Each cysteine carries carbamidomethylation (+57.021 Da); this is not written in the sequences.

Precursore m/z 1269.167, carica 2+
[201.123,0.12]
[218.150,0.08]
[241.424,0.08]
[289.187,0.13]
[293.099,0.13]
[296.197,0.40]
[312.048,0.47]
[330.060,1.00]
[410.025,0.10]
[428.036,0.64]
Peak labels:
y2: 218.150
y3: 289.187
b2: 201.123
b3-H2O: 296.197
Suggested sequence: VTLVSSGYDLGQQVAQIDNFIAAK
Estimated probability: 60%
Observed mass: 2536.319 Da

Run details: The sample was digested using trypsin.